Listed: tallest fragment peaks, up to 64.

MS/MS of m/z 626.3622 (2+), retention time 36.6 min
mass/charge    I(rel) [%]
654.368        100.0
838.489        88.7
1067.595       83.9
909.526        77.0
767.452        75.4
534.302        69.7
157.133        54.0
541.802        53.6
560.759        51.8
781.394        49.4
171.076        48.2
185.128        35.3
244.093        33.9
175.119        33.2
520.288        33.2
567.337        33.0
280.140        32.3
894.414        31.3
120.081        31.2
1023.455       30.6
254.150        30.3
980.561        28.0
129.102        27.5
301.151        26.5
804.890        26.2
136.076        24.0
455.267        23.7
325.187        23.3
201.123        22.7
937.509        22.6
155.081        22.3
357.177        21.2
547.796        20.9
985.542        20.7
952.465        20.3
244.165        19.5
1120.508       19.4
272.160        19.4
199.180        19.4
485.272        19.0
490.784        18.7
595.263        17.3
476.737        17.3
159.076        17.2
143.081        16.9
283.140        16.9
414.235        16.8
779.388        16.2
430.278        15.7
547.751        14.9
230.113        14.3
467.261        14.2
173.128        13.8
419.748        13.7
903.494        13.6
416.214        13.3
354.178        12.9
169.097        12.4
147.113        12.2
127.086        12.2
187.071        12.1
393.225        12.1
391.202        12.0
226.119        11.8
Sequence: ALSAAAISHAIAR (almost certain, 99%)
PTMs: none; Elemental formula: C54H94N18O16; Calculated mass: 1250.7095 Da; Matched intensity: 55%; Bond coverage: 9 of 12; Measured neutral mass: 1250.710 Da; Termini: one end was not made by the enzyme; Order not fixed by the main ion series: A1-L2, A10-A12
Peak annotations: {"y6": 654.368, "y8": 838.489, "y11": 1067.595, "y9": 909.526, "y7": 767.452, "y11(2+)": 534.302, "a2": 157.133, "b2": 185.128, "y1": 175.119, "y5": 567.337, "b3-H2O": 254.150, "y10": 980.561, "int(SAAA)": 301.151, "y9(2+)": 455.267, "b4-H2O": 325.187, "int(LS)": 201.123, "a3": 244.165, "b3": 272.160, "b6": 485.272, "y10(2+)": 490.784, "int(SA)": 159.076, "int(AA)": 143.081, "b5": 414.235, "y4": 430.278, "int(SAA)": 230.113, "b6-H2O": 467.261, "int(LS-CO)": 173.128, "y8(2+)": 419.748, "int(HAIA)": 393.225}

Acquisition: The material is from Homo sapiens. The enzyme used for digestion was trypsin. The instrument was Orbitrap Fusion Lumos, and the fragmentation method was HCD.